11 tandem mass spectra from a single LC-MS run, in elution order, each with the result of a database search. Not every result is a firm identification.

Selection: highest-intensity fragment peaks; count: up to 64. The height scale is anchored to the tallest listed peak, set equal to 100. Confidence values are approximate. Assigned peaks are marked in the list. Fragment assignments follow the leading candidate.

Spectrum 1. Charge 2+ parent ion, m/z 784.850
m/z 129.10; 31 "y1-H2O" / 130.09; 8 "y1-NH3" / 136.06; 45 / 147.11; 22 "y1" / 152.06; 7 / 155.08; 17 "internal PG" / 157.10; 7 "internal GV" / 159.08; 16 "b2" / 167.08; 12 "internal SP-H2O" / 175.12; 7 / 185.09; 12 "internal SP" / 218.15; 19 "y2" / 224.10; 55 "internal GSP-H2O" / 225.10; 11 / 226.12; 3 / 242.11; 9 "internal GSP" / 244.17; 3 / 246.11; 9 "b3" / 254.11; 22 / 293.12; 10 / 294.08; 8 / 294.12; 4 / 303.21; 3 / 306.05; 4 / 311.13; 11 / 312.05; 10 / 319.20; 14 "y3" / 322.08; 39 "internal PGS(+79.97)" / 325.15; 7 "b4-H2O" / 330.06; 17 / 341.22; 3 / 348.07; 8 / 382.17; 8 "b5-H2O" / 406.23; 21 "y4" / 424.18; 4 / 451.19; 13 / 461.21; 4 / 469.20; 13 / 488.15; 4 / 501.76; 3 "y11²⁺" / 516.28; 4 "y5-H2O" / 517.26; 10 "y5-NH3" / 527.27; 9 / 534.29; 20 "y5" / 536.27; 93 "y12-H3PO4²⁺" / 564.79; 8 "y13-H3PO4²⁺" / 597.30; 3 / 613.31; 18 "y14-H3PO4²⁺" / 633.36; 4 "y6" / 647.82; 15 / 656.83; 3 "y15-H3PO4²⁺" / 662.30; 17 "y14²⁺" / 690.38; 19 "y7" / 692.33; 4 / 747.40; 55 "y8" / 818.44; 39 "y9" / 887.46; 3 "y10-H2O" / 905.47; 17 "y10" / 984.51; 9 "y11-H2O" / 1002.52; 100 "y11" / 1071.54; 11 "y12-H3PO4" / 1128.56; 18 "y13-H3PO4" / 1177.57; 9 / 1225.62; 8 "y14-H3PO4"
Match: TGSPGS(+79.97)PSAGGVQSTAK
Reliability: very strong, 99%
Alternative assignments: n/a
Bonds covered: 13 of 16

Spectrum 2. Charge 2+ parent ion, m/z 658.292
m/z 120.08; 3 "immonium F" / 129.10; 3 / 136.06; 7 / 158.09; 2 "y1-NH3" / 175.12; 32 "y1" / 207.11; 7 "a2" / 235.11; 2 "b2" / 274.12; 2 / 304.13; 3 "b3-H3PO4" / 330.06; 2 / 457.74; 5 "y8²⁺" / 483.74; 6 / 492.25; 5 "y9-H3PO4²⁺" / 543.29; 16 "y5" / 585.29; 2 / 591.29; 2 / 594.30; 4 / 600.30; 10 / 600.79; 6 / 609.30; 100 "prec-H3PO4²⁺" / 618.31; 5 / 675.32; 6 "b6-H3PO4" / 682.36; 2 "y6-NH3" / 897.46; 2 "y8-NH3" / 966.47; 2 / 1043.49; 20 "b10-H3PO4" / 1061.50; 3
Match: SFS(+79.97)SQRPGVDR
Reliability: strong, 90%
Alternative assignments: n/a
Bonds covered: 4 of 10

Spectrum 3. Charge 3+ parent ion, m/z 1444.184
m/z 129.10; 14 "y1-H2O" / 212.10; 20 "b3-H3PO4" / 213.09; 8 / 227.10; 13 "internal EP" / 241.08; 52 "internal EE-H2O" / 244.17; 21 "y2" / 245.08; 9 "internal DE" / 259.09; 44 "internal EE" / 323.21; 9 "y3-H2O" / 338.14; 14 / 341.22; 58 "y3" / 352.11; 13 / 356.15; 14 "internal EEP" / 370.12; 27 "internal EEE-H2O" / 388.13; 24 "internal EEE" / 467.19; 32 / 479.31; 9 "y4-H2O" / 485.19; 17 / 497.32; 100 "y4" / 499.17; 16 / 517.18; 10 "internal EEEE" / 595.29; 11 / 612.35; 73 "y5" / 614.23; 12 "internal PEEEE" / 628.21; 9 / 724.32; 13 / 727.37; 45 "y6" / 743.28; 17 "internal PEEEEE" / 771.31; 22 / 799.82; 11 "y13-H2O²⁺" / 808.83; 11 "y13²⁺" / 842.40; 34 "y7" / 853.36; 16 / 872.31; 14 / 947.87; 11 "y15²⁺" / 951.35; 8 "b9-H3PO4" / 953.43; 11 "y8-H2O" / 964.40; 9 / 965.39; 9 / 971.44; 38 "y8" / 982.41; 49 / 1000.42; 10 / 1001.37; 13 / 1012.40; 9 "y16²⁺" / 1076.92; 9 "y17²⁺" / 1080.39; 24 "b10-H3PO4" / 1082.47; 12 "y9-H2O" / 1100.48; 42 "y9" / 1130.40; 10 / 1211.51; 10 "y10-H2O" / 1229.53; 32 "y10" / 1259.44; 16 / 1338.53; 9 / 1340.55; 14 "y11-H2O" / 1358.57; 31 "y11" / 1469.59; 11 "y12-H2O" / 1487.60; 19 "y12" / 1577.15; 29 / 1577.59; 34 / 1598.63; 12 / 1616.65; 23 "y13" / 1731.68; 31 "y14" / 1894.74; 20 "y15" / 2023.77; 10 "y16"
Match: S(+79.97)AAGS(+79.97)EKEEEPEEEEEEEEEYDEEEEEEDDDRPPK
Reliability: very strong, 99%
Alternative assignments: n/a
Bonds covered: 16 of 34

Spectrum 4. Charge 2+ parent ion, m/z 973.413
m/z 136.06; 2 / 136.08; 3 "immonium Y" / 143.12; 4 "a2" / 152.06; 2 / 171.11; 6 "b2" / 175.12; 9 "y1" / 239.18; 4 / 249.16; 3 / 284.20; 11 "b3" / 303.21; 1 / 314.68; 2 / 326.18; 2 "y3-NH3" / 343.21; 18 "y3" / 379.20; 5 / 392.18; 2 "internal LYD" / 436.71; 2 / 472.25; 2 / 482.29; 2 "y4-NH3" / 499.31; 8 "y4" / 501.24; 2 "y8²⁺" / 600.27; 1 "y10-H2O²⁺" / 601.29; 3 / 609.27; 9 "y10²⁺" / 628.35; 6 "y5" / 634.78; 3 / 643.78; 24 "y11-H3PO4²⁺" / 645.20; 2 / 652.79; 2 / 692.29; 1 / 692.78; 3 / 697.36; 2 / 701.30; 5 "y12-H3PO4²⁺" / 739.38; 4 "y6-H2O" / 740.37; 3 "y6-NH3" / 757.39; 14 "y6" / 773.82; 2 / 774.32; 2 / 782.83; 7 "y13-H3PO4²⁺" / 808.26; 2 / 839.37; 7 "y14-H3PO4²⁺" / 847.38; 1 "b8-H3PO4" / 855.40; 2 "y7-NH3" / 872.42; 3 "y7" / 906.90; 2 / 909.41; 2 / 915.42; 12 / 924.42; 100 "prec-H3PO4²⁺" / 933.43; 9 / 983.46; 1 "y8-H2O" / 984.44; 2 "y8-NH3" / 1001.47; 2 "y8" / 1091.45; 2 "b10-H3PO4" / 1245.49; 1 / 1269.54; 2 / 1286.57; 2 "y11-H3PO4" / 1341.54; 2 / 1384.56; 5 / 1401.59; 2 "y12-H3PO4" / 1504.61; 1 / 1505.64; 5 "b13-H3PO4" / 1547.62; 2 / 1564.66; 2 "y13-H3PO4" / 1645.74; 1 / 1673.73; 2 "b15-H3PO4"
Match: GLLYDS(+79.97)SEEDEERPAR
Reliability: moderate, 70%
Alternative assignments: GLLYDSS(+79.97)EEDEERPAR [very weak, 30%]

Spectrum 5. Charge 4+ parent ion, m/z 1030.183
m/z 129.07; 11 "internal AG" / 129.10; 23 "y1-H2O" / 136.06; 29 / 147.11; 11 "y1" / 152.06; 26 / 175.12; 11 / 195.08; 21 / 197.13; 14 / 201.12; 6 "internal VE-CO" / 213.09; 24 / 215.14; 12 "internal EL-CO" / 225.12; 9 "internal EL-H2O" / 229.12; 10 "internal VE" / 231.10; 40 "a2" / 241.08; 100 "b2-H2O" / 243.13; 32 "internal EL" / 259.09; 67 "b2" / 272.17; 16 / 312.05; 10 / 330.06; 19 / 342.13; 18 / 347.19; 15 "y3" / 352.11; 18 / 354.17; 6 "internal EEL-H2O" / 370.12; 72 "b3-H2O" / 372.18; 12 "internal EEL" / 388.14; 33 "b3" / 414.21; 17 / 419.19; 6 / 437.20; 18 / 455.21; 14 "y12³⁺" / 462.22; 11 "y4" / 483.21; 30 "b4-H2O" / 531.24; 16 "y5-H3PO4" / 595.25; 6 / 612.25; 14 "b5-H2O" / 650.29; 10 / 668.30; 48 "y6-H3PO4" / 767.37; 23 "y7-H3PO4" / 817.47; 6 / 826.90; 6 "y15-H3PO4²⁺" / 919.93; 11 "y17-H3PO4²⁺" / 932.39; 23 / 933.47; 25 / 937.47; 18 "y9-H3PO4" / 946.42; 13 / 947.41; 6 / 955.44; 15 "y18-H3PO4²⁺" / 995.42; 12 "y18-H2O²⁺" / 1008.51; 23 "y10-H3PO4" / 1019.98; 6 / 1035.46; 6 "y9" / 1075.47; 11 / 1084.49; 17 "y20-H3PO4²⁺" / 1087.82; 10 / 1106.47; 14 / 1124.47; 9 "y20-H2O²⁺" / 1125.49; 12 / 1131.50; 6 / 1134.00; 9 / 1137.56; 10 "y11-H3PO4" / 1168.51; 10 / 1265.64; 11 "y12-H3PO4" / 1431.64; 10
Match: EEELEETGNQHNDVEVEEAGEEEEKEAGIVHS(+79.97)DAEK
Reliability: very strong, 99%
Alternative assignments: n/a
Bonds covered: 7 of 35

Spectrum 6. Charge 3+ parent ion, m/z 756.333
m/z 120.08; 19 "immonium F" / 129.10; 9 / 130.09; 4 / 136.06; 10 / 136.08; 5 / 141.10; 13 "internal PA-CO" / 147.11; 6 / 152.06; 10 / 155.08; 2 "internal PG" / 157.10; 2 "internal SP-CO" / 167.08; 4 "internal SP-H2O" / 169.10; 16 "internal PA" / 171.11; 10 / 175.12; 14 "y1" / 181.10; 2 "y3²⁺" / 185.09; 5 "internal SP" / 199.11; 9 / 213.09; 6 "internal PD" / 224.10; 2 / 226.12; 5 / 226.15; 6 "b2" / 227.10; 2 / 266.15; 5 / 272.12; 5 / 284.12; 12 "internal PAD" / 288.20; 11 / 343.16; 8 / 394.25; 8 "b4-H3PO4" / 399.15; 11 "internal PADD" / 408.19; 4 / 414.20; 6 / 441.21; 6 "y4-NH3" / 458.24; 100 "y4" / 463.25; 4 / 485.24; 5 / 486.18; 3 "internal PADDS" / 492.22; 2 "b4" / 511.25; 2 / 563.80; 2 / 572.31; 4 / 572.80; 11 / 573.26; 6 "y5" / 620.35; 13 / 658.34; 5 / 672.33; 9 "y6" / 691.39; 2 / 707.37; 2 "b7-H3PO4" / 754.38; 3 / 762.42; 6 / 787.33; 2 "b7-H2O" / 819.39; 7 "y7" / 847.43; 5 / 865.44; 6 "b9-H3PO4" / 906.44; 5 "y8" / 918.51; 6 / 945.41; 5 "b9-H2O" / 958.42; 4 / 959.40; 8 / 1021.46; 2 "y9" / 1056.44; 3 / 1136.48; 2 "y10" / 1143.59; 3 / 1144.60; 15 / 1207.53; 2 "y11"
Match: KPS(+79.97)VPDTASPADDSFVDPGER
Reliability: strong, 85%
Alternative assignments: KPSVPDTAS(+79.97)PADDSFVDPGER [very weak, 10%]
Bonds covered: 12 of 20

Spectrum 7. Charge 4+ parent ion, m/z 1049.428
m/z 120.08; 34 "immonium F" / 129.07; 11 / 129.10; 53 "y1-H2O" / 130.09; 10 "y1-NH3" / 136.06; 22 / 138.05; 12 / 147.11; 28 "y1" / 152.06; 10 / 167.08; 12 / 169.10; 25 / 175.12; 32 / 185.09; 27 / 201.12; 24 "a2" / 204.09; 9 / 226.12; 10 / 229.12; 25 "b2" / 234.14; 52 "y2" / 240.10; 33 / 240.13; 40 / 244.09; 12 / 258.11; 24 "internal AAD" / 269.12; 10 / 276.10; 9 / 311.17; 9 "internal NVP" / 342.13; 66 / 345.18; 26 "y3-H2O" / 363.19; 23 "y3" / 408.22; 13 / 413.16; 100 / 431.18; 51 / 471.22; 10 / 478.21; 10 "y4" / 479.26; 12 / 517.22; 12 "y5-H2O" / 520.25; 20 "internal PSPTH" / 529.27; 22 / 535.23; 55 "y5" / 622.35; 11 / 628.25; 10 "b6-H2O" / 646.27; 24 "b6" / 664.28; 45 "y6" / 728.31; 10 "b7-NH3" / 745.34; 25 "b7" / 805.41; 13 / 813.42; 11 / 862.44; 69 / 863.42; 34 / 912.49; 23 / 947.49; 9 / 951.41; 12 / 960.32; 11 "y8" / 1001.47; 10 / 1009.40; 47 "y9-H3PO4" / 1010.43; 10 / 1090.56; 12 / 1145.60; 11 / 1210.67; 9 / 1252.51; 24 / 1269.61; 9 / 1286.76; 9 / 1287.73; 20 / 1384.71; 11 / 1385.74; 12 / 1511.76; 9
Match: VESSENVPSPTHPPVVINAADDDEDDDDQFS(+79.97)EEGDESK
Reliability: strong, 90%
Alternative assignments: n/a
Bonds covered: 10 of 37

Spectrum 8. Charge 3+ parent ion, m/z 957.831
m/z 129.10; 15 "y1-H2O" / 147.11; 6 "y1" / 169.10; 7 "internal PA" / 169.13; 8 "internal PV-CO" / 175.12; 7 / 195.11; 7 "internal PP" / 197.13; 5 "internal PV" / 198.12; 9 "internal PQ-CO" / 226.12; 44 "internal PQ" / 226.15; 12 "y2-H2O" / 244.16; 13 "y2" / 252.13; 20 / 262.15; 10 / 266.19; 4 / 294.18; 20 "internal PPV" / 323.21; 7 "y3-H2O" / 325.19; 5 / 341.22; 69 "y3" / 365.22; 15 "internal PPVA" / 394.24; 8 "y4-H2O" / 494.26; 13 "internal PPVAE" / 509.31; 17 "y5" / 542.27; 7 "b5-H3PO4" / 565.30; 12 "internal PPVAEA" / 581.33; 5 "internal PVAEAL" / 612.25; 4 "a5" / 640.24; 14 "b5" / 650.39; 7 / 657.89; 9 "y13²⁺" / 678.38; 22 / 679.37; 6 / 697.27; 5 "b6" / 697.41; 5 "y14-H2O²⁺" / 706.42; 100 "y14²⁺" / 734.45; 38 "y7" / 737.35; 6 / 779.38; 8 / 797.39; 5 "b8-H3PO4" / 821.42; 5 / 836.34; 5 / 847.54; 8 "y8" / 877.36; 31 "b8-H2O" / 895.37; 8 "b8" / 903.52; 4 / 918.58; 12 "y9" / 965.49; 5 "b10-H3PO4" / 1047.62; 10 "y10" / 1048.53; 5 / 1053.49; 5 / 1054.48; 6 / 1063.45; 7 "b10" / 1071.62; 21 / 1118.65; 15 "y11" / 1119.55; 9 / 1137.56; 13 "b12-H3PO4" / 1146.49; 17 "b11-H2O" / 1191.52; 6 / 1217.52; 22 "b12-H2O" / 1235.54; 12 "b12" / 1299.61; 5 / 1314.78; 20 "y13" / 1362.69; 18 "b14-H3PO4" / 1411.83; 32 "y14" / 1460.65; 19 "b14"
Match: (-17.03)-QPT(+79.97)LHGPTPATAPQPPVAEALPKPAPPK
Reliability: very strong, 98%
Alternative assignments: n/a
Bonds covered: 16 of 27

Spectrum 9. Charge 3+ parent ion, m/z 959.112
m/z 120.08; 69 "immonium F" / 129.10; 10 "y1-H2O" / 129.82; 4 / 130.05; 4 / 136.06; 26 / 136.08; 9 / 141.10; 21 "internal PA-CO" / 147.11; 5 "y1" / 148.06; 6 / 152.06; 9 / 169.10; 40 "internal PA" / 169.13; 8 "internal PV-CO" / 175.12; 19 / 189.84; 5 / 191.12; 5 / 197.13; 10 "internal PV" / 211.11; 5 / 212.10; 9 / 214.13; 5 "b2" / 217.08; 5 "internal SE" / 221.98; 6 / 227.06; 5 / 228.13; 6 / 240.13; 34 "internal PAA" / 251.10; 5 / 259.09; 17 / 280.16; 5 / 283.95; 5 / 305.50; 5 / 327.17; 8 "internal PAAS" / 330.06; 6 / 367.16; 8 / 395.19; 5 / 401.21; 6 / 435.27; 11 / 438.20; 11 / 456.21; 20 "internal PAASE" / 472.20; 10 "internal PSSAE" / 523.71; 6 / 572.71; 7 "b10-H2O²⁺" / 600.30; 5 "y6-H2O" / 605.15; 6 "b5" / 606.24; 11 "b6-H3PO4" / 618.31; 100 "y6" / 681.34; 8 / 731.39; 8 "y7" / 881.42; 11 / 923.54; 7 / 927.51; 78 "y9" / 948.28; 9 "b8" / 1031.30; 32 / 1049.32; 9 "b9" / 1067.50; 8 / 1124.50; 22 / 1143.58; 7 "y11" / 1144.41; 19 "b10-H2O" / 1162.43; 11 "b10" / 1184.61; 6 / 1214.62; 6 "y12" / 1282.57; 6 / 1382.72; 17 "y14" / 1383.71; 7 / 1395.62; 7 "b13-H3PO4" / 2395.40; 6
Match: RGS(+79.97)GS(+79.97)VDETLFALPAASEPVIPSSAEK
Reliability: very strong, 99%
Alternative assignments: n/a
Bonds covered: 12 of 26

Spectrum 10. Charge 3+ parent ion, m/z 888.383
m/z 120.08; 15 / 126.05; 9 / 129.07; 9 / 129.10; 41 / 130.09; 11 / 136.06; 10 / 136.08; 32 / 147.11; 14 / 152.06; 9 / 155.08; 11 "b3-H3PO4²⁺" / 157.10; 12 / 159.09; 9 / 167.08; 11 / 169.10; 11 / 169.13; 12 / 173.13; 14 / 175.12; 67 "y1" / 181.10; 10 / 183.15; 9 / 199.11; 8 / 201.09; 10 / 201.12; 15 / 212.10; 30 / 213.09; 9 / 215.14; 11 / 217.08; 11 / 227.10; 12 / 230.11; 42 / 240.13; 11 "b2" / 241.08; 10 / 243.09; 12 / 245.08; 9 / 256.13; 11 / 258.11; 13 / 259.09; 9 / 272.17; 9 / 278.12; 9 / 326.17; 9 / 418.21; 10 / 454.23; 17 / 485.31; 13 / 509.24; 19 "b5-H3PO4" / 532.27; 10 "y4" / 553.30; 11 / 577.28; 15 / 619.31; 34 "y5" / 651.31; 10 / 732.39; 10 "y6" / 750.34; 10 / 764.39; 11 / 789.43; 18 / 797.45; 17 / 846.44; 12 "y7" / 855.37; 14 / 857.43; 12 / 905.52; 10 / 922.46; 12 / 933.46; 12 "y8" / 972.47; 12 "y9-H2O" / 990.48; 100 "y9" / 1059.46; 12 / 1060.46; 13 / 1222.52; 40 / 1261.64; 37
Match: (-17.03)-QKS(+79.97)AEPS(+79.97)PTVMSSSLGSNLSELDR
Reliability: very weak, 35%
Alternative assignments: (-17.03)-QKSAEPS(+79.97)PTVMS(+79.97)SSLGSNLSELDR [very weak, 10%]; (-17.03)-QKSAEPS(+79.97)PTVMSS(+79.97)SLGSNLSELDR [very weak, 5%]; (-17.03)-QKS(+79.97)AEPSPTVMS(+79.97)SSLGSNLSELDR [very weak, 5%]; something unlisted [weak, 45%]

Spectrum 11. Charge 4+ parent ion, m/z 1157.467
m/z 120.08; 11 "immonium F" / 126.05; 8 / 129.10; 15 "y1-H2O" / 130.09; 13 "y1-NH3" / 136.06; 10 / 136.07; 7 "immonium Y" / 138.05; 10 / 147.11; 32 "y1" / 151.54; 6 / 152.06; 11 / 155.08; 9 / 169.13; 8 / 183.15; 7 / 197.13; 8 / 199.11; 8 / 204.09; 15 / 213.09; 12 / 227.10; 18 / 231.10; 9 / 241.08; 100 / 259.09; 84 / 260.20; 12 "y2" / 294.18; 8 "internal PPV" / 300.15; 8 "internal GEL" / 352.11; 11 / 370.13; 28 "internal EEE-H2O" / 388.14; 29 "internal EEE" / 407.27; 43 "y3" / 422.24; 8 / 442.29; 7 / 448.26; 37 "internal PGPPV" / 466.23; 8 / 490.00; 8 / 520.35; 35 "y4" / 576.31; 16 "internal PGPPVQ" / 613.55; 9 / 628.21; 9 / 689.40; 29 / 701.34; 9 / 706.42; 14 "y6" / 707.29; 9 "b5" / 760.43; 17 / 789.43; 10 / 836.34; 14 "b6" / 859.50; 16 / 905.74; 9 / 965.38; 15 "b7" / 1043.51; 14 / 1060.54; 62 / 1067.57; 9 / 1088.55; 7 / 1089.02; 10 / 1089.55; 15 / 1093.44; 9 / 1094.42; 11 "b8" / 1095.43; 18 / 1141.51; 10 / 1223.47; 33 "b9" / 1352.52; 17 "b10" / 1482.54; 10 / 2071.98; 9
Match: RYEEEEEEEEEEEEEEGAPGPPVQLAVDDS(+79.97)S(+79.97)DEGELFLK
Reliability: strong, 90%
Alternative assignments: n/a
Bonds covered: 11 of 38

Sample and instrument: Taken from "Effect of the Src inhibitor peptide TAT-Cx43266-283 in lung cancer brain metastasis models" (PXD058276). The material is from Mus musculus. Recorded for this sample: extract: phosphopeptides (titanium dioxide enrichment). Digestion was done with trypsin. The peptides were measured on Q Exactive.